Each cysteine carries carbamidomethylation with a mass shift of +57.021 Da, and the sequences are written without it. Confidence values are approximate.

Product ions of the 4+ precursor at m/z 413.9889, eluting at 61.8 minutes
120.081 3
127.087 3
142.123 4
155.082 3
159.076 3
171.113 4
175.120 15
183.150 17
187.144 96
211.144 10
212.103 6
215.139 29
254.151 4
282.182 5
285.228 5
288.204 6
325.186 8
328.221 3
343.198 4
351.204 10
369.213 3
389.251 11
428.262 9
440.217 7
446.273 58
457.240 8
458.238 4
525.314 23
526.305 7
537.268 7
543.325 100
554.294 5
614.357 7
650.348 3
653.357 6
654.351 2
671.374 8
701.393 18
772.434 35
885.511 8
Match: TILGATNPLASAPGTIR
Probability correct: 0.99
Next best: none found
Modified residues: none | Chemical formula: C72H125N21O23 | Order taken from the database: T1-I2, G4-N7
Fragment assignments:
m/z 127.087: internal PG-28
m/z 155.082: internal PG
m/z 159.076: internal AS
m/z 171.113: internal LG
m/z 175.120: y(1)
m/z 183.150: internal PL-28
m/z 187.144: a(2)
m/z 211.144: internal PL
m/z 212.103: internal NP
m/z 215.139: b(2)
m/z 282.182: internal PLA
m/z 288.204: y(2)
m/z 325.186: internal NPL
m/z 328.221: b(3)
m/z 343.198: internal LGAT
m/z 351.204: y(7)^2+
m/z 369.213: internal PLAS
m/z 389.251: y(3)
m/z 428.262: y(4)-18
m/z 446.273: y(4)
m/z 525.314: y(5)-18
m/z 526.305: y(5)-17
m/z 543.325: y(5)
m/z 614.357: y(6)
m/z 653.357: b(7)-18
m/z 654.351: b(7)-17
m/z 671.374: b(7)
m/z 701.393: y(7)
m/z 772.434: y(8)
m/z 885.511: y(9)

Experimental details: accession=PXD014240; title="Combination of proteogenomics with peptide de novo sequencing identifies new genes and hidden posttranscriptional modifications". The sample was sourced from Sordaria macrospora. Protease used: trypsin.